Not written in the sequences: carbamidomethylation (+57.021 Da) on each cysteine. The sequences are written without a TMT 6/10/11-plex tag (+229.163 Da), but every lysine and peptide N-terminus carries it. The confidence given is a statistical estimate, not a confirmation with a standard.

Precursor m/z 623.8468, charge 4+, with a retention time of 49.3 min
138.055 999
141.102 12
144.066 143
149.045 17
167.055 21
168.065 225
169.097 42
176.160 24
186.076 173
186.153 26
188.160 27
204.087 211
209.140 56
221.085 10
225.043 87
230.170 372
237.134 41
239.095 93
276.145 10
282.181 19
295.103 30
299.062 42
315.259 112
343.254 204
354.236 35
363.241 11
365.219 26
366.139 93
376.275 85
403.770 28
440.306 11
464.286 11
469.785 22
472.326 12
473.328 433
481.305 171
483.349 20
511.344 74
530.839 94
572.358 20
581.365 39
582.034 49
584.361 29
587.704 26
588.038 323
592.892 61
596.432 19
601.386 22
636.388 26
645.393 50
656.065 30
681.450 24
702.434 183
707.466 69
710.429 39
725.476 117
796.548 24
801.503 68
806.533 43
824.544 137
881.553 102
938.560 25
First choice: LPALTVHVTQPK + O-linked sugar of composition HexNAc2Hex2 (+730.264 Da) (site open) - probable, 90%
Fragment assignments: {"HexNAc fragment": 138.06, "internal PA-CO": 141.10, "HexNAc fragment": 144.07, "HexNAc-2H2O": 168.07, "internal PA": 169.10, "HexNAc-H2O": 186.08, "HexNAc": 204.09, "internal VH-CO": 209.14, "whole tag": 230.17, "internal VH": 237.13, "internal PAL": 282.18, "a1+": 315.26, "b1+": 343.25, "HexHexNAc": 366.14, "y1+": 376.28, "b2+": 440.31, "y6++": 469.79, "y2+": 473.33, "b7++": 481.31, "a3+": 483.35, "b3+": 511.34, "b8++": 530.84, "b9-H2O++": 572.36, "b9++": 581.37, "y3-NH3+": 584.36, "Y0+++": 588.04, "y3+": 601.39, "b10-H2O++": 636.39, "b10++": 645.39, "y4+": 702.43, "b5-H2O+": 707.47, "y11++": 710.43, "b5+": 725.48, "a6+": 796.55, "y5+": 801.50, "b6-H2O+": 806.53, "b6+": 824.54, "Y0++": 881.55, "y6+": 938.56}

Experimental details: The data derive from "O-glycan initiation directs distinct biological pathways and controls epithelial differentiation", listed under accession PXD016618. Taxon: Homo sapiens. Experimental condition: run type: fraction series; strain: HaCaT; material: keratinocyte cell line; extract: Jacalin lectin enriched desialylated O-glycopeptides; method: TMT10plex, Orbitrap Fusion, HCD/ETD; mixed conditions: wild type, GALNT1 knockout, GALNT2 knockout, GALNT3 knockout (three clones each); fraction: high pH fraction 7. Protein cleavage by trypsin.